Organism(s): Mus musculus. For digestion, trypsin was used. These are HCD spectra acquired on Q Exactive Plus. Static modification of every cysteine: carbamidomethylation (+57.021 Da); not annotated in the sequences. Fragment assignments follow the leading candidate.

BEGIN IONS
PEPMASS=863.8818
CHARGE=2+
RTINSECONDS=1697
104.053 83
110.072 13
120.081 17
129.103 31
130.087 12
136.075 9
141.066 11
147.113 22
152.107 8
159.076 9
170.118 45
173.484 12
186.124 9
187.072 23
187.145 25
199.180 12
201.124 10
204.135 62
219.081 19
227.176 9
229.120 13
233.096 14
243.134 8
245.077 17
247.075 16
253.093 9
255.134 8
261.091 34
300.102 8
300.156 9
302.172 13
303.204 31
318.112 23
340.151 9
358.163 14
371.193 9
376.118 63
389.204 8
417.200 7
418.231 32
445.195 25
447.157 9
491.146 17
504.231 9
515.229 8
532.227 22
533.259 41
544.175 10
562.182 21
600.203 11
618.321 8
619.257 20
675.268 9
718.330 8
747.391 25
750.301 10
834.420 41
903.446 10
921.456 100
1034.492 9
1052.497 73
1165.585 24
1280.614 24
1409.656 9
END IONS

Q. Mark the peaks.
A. {"147.113": "y_1", "204.135": "y_2", "303.204": "y_3", "418.231": "y_4", "533.259": "y_5", "747.391": "y_6", "834.420": "y_7", "921.456": "y_8", "1052.497": "y_9", "1165.585": "y_10", "1280.614": "y_11", "1409.656": "y_12", "187.072": "b_2", "318.112": "b_3", "447.157": "b_4", "562.182": "b_5", "675.268": "b_6", "129.103": "y_1-H2O", "130.087": "y_1-NH3", "186.124": "y_2-H2O", "903.446": "y_8-H2O", "1034.492": "y_9-H2O", "300.102": "b_3-H2O", "544.175": "b_5-H2O", "159.076": "a_2", "201.124": "int. DL-CO", "219.081": "int. MS", "229.120": "int. DL", "233.096": "int. ME-CO", "245.077": "int. ED", "247.075": "int. DM", "261.091": "int. ME", "302.172": "int. SK[hydroxyisobutyryl]", "340.151": "int. EDL-H2O", "358.163": "int. EDL", "371.193": "int. SSK[hydroxyisobutyryl]-H2O", "376.118": "int. DME", "389.204": "int. SSK[hydroxyisobutyryl]", "417.200": "int. SK[hydroxyisobutyryl]D", "445.195": "int. K[hydroxyisobutyryl]DD", "491.146": "int. DMED", "504.231": "int. SSK[hydroxyisobutyryl]D", "532.227": "int. SK[hydroxyisobutyryl]DD", "104.053": "immonium M"}

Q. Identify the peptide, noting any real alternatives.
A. ADMEDLMSSK[hydroxyisobutyryl]DDVGK [0.90]

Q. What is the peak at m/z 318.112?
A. That's b_3 at m/z 318.112, in other words the first 3 residues (ADM), charge 1+.